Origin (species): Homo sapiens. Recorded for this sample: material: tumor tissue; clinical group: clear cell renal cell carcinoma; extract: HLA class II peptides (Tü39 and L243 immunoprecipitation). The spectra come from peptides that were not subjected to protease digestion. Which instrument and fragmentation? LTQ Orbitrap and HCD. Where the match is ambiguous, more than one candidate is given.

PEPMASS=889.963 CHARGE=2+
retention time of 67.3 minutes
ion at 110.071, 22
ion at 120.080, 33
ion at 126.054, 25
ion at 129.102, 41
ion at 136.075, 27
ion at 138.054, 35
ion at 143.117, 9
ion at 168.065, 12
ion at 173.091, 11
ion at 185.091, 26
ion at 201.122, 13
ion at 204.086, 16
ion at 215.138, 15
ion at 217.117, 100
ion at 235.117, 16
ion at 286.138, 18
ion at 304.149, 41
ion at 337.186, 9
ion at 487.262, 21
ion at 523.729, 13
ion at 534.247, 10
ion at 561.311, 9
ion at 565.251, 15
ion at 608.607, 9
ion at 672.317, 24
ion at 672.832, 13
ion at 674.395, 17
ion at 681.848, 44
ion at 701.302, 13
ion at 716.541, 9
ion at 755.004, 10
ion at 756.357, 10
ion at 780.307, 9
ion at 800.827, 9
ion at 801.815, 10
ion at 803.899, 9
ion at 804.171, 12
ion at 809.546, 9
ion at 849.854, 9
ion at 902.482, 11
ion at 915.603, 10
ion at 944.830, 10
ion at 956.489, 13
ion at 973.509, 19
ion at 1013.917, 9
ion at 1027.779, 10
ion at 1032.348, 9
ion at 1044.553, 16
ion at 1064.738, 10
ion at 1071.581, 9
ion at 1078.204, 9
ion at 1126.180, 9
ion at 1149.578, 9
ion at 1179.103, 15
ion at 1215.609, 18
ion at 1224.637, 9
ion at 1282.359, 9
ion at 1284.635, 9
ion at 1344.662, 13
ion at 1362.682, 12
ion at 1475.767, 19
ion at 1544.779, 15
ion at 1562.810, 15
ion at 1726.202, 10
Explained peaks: 217.117 (y2) | 304.149 (y3) | 235.117 (b2) | 561.311 (b5) | 674.395 (b6) | 902.482 (b8) | 973.509 (b9) | 487.262 (b9^2) | 1044.553 (b10) | 1215.609 (b12) | 1362.682 (b13) | 681.848 (b13^2) | 1475.767 (b14) | 1562.810 (b15) | 286.138 (y3-18) | 956.489 (b9-17) | 1344.662 (b13-18) | 185.091 (internal-SP) | 201.122 (internal-IS) | 110.071 (imm. H) | 120.080 (imm. F)
Best candidate: HPNIVINNAAGNFISPT (prob. 0.99)
Modifications: none; Molecular formula: C79H123N23O24; Intensity explained: 47%; Bonds covered: 10 of 16; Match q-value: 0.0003; Protein: 2,4-dienoyl-CoA reductase [(3E)-enoyl-CoA-producing], mitochondrial (DECR1, Q16698); Organism: Homo sapiens; Order taken from the database: H1-P2, N3-V5, G11-N12, P16-T17